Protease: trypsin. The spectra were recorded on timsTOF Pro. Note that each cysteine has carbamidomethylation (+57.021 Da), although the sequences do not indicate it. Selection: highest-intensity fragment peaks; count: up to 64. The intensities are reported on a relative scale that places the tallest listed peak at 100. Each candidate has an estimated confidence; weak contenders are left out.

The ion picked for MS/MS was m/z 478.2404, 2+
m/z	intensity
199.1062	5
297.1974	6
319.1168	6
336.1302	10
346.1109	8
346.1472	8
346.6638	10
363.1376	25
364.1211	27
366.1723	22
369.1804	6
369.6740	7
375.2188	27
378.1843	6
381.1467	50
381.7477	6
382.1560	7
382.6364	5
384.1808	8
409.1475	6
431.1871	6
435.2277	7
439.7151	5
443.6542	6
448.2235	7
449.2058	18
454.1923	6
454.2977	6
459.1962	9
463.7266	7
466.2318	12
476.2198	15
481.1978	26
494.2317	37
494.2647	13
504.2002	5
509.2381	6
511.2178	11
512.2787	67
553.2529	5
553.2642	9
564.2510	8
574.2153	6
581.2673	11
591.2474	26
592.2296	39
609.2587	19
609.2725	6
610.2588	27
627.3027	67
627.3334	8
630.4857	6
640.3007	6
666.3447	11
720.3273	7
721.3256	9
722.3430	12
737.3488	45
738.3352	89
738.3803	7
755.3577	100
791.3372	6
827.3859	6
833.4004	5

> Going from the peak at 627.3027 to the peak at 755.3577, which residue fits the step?
The distance between the peaks is 128.0550, which fits the residue mass of glutamine (Q), 128.0586.

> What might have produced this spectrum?
1. SLQDHLDK	95%

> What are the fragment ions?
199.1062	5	n/a
297.1974	6	n/a
319.1168	6	n/a
336.1302	10	n/a
346.1109	8	n/a
346.1472	8	n/a
346.6638	10	n/a
363.1376	25	n/a
364.1211	27	n/a
366.1723	22	int(DHL)
369.1804	6	y6-H2O^2
369.6740	7	y6-NH3^2
375.2188	27	y3
378.1843	6	y6^2
381.1467	50	int(QDH)
381.7477	6	n/a
382.1560	7	n/a
382.6364	5	n/a
384.1808	8	n/a
409.1475	6	n/a
431.1871	6	n/a
435.2277	7	n/a
439.7151	5	n/a
443.6542	6	n/a
448.2235	7	n/a
449.2058	18	n/a
454.1923	6	n/a
454.2977	6	n/a
459.1962	9	n/a
463.7266	7	n/a
466.2318	12	n/a
476.2198	15	n/a
481.1978	26	int(DHLD)
494.2317	37	int(LQDH)
494.2647	13	y4-H2O
504.2002	5	n/a
509.2381	6	n/a
511.2178	11	n/a
512.2787	67	y4
553.2529	5	n/a
553.2642	9	a5
564.2510	8	n/a
574.2153	6	n/a
581.2673	11	b5
591.2474	26	n/a
592.2296	39	n/a
609.2587	19	n/a
609.2725	6	n/a
610.2588	27	n/a
627.3027	67	y5
627.3334	8	n/a
630.4857	6	n/a
640.3007	6	n/a
666.3447	11	n/a
720.3273	7	n/a
721.3256	9	n/a
722.3430	12	n/a
737.3488	45	y6-H2O
738.3352	89	y6-NH3
738.3803	7	n/a
755.3577	100	y6
791.3372	6	n/a
827.3859	6	n/a
833.4004	5	n/a

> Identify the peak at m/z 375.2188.
At m/z 375.2188 the ion is y3, which denotes the last 3 residues (LDK), charge 1+.

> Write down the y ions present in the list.
y3, y4, y5 and y6.

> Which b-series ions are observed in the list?
b5.

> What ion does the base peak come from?
That peak, m/z 755.3577, is y6: the last 6 residues (QDHLDK), charge 1+.